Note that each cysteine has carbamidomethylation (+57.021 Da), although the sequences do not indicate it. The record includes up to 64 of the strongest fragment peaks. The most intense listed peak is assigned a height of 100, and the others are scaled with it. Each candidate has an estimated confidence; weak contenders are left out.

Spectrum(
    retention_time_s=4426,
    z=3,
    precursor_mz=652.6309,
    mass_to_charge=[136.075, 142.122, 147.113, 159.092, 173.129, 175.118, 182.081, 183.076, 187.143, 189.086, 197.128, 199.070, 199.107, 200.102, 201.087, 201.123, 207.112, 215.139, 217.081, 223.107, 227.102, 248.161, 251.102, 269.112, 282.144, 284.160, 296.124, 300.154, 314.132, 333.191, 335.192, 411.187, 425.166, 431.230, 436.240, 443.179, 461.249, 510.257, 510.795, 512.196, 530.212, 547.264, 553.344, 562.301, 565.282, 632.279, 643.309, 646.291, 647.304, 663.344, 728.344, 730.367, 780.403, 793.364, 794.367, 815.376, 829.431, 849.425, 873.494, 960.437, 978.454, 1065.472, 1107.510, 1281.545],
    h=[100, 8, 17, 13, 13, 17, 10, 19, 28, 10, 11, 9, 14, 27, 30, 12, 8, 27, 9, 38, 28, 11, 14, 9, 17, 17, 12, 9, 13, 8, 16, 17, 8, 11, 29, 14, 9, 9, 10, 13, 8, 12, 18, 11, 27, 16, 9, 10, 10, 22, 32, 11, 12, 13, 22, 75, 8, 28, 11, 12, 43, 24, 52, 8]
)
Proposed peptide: ITSFPESESYSYETSTK (secure, 99%)
PTMs: none
Theoretical neutral mass: 1954.8684 Da
Precursor mass error: +1.3 ppm
Explained intensity: 53%
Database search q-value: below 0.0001
Fragment ions: immonium Y at 136.075, y1 at 147.113, y3-H2O²⁺ at 159.092, a2 at 187.143, internal TS at 189.086, b2-H2O at 197.128, internal ES-H2O at 199.070, internal PE-CO at 199.107, b2 at 215.139, internal ES at 217.081, internal SY-CO at 223.107, internal PE at 227.102, y2 at 248.161, internal SY at 251.102, b3-H2O at 284.160, internal PES-H2O at 296.124, internal PES at 314.132, y3 at 335.192, b4-H2O at 431.230, y4 at 436.240, internal PESE at 443.179, internal PESES at 530.212, y5 at 565.282, y6 at 728.344, y7 at 815.376, b9-H2O at 960.437, y9 at 1065.472, y11 at 1281.545

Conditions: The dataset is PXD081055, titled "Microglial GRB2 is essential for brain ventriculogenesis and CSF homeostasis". Biological source: Mus musculus. The sample: material: whole brain; genotype: microglia-specific Grb2 knockout (Cx3cr1-Cre Grb2 fl/fl); health: hydrocephalus. Peptides were generated by digestion with trypsin. MS instrument: Q Exactive Plus | fragmentation: HCD.